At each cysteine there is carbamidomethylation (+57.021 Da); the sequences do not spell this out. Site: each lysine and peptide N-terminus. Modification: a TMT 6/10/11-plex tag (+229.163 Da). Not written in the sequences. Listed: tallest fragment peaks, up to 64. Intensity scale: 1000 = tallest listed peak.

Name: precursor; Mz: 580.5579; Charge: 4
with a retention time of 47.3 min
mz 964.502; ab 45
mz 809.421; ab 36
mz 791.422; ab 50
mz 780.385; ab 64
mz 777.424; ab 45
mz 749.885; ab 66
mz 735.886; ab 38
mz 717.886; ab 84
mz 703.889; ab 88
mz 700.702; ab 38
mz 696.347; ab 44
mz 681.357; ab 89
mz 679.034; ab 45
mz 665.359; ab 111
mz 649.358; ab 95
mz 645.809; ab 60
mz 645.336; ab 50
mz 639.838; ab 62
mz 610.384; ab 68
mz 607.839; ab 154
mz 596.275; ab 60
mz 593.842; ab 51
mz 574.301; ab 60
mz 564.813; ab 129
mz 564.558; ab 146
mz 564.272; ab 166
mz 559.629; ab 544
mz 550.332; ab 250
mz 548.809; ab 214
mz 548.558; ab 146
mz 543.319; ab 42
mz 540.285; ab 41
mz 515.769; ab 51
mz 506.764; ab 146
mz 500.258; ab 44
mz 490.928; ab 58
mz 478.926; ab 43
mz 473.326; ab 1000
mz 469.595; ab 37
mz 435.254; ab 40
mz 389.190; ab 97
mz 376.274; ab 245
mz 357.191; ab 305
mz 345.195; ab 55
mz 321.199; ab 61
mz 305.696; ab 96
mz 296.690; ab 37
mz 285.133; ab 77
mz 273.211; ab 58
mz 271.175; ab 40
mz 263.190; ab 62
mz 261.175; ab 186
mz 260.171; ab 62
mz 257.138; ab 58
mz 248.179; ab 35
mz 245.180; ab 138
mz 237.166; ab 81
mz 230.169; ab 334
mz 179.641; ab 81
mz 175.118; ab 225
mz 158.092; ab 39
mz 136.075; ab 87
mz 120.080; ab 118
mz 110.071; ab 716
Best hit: DTQAM(ox)KEM(ox)HFHPK - 99%
Modified residues: oxidation on M5 and oxidation on M8; Formula: C93[13C]12H166N23[15N]3O28S2; Theoretical neutral mass: 2318.2120 Da; Intensity explained: 40%; Bonds covered: 7 of 12; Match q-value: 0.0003; Observed mass: 2318.202 Da; Order not shown by the fragments: T2-Q3, M5-E7, M8-F10
Fragment assignments:
110.071: immonium H
120.080: immonium F
230.169: cleaved tag
237.166: y2^2
305.696: y3^2
345.195: b1
376.274: y1
473.326: y2
564.558: prec-CH4SO^4
564.813: prec-CH4SO^4 M+1
574.301: b3
610.384: y3
639.838: b7^2
645.336: b4

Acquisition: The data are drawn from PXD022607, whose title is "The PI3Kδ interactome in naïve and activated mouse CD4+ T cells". Material from Mus musculus was analysed. The sample: material: CD4+ T cell blasts; extract: streptavidin affinity purification; mixed: p110δ-AviTag vs control pull-down, unstimulated vs TCR-stimulated. Proteolysis: trypsin. Mass spectrometer Q Exactive Plus, fragmentation HCD.